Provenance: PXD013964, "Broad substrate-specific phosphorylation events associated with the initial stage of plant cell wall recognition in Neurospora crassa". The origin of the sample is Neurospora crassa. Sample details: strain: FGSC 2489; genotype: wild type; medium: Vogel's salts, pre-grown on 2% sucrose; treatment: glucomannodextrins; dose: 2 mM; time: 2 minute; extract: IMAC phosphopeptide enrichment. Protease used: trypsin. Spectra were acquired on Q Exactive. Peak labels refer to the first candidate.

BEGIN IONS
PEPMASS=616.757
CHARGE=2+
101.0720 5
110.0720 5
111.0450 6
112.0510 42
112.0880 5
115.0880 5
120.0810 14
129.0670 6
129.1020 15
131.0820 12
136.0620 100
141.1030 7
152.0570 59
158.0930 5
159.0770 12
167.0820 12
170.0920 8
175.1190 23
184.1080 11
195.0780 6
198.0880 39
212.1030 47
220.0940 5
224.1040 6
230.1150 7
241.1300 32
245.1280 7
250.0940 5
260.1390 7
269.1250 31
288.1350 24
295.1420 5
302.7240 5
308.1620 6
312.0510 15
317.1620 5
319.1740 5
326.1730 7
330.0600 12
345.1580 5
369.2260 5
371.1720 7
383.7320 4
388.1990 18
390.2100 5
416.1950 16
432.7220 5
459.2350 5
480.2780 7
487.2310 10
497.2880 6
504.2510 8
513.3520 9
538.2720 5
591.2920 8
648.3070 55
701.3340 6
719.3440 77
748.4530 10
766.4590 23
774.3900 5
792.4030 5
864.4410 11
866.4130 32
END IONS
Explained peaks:
101.0720 → a2
112.0880 → R-NH3 immonium
120.0810 → F immonium
129.0670 → b2
158.0930 → y1-NH3
175.1190 → y1
198.0880 → b3-H3PO4
245.1280 → y2-NH3
269.1250 → b4-H3PO4
319.1740 → y3
390.2100 → y4
416.1950 → b5-H3PO4
487.2310 → b6-H3PO4
504.2510 → y5
648.3070 → y7
701.3340 → y8-H2O
719.3440 → y8
866.4130 → y9
Putative peptide: AGS[Phospho]AFAGSNAGSR
Confidence: 0.99
Chemical formula: C46H74N17O21P | Matched intensity: 36% | Cleavages seen: 8 of 12 | From protein: Uncharacterized protein (NCU06737, Q1K8U6) | Measured neutral mass: 1231.499 Da | Order not shown by the fragments: A1-G2, S3-A4, G7-S8, G11-S12